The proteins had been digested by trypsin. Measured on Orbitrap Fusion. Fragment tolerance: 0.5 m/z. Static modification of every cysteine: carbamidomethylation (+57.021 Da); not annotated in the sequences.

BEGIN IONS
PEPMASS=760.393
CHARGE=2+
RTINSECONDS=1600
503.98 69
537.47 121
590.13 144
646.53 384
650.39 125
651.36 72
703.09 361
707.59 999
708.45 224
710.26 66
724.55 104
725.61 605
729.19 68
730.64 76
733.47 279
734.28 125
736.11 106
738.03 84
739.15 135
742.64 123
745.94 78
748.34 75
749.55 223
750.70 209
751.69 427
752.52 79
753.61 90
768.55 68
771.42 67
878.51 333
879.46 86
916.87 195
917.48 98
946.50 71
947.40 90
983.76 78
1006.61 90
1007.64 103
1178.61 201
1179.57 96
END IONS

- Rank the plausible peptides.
  DLIGDKEVLSSGMR
Reliability: near certain

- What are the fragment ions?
  503.98: y9++
590.13: y11++
646.53: y12++
650.39: y6
703.09: y13++
749.55: y7
751.69: p-H2O++
771.42: b7
878.51: y8
879.46: y8 M+1
983.76: b9
1006.61: y9
1178.61: y11
1179.57: y11 M+1